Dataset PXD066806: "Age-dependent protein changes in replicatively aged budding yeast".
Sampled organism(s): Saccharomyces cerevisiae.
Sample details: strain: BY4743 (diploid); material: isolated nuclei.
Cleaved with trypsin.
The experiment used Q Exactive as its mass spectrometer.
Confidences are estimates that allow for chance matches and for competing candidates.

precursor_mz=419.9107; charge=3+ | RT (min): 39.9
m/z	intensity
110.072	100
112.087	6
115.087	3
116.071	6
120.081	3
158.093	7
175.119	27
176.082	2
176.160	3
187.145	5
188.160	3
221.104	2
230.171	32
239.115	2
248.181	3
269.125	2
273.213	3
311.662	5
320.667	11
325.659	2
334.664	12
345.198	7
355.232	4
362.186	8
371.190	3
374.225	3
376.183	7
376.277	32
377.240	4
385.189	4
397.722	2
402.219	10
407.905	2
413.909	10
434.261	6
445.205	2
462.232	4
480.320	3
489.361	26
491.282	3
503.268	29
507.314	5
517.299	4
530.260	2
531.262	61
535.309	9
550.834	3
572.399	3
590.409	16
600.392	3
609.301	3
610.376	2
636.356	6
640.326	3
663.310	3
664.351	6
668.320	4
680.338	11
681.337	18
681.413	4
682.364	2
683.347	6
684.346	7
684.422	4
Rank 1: [TMT6plex]-DGEHTLK[TMT6plex] (secure, 98%)
Elemental formula: C49[13C]8H94N12[15N]2O17; Calculated mass: 1256.7130 Da; Error: -2.2 ppm; Matched intensity: 63%; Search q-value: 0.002; Precursor neutral mass: 1256.710 Da; Residues whose order the peaks leave open: none
Peak annotations:
  110.072 immonium H
  221.104 HT-H2O internal
  230.171 cleaved tag
  239.115 HT internal
  325.659 b4-H2O^2
  334.664 b4^2
  345.198 b1
  355.232 y4-H2O^2
  374.225 a2
  376.183 b5-H2O^2
  376.277 y1
  385.189 b5^2
  402.219 b2
  413.909 precursor-H2O^3
  489.361 y2
  503.268 a3
  531.262 b3
  572.399 y3-H2O
  590.409 y3
  640.326 a4
  668.320 b4